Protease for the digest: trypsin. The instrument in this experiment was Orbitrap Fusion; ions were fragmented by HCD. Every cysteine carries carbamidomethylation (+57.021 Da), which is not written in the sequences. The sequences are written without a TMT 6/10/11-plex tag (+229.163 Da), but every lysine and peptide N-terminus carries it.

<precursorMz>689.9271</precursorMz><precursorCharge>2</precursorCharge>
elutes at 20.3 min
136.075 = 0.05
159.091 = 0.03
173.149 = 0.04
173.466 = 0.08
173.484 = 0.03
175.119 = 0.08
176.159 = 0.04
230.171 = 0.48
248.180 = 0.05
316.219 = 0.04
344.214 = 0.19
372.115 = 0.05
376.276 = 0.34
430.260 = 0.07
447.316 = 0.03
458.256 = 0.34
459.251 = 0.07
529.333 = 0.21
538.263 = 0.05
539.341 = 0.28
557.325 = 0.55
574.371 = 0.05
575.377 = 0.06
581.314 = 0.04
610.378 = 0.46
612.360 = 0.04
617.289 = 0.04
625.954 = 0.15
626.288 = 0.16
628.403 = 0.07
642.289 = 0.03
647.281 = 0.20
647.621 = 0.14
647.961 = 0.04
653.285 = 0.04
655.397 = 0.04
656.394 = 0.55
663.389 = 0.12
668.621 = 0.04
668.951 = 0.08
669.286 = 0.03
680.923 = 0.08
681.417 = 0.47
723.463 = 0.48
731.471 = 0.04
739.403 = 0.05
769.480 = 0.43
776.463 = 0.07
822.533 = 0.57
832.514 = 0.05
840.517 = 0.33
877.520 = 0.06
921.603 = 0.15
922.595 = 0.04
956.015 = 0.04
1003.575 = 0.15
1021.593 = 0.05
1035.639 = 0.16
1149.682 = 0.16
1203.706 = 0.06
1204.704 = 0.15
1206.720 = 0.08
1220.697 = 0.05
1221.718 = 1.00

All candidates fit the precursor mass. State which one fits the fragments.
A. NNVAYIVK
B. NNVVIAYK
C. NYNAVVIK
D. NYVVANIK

B (NNVVIAYK). Ion types: b and y; matched: 8 for A, 14 for B, 4 for C and 5 for D.

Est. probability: 99%
Ions assigned: 136.075 imm(Y); 230.171 cleaved tag; 316.219 a1; 344.214 b1; 376.276 y1; 430.260 a2; 458.256 b2; 529.333 a3; 539.341 y2; 557.325 b3; 610.378 y3; 628.403 a4; 656.394 b4; 680.923 p-18^2+; 681.417 p-17^2+; 723.463 y4; 769.480 b5; 822.533 y5; 840.517 b6; 921.603 y6; 1003.575 b7; 1035.639 y7